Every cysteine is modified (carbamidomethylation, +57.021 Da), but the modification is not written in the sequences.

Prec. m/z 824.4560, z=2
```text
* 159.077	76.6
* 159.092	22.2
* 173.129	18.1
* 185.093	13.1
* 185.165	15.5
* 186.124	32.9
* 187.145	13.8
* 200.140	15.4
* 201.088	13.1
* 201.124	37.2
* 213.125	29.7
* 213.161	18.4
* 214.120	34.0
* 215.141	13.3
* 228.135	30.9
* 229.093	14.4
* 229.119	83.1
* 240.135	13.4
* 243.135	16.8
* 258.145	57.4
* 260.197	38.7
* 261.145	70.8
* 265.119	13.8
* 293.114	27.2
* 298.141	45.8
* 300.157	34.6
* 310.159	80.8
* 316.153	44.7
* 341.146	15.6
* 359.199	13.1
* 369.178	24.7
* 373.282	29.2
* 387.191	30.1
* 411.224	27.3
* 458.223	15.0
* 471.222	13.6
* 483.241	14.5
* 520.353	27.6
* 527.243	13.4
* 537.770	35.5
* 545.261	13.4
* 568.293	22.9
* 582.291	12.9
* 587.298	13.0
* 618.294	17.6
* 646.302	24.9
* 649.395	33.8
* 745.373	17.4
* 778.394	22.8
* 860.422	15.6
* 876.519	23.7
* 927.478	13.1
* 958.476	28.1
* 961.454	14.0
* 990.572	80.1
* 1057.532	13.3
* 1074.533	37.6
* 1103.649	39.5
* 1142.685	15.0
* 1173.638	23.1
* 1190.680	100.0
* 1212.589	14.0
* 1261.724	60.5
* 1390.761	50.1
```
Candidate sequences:
1) SAVEASINNIEFILK (almost certain, 99%)
Modified residues: none
Theoretical neutral mass: 1646.8879 Da
Mass error: +5.8 ppm
Backbone bonds with an ion: 11 of 14
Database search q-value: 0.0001
Precursor neutral mass: 1646.897 Da
Residues whose order the peaks leave open: S1-A2, N9-I10, L14-K15
Peak labels:
ion	m/z
b2	159.077
b3-H2O	240.135
b3	258.145
y2	260.197
AVE internal	300.157
b4-H2O	369.178
y3	373.282
b4	387.191
b5	458.223
NNIE internal	471.222
y4	520.353
b6-H2O	527.243
b6	545.261
y5	649.395
y7	876.519
y8	990.572
y9	1103.649
y10-NH3	1173.638
y10	1190.680
y11	1261.724
y12	1390.761

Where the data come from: Digestion protease: trypsin. Fragmentation method: HCD.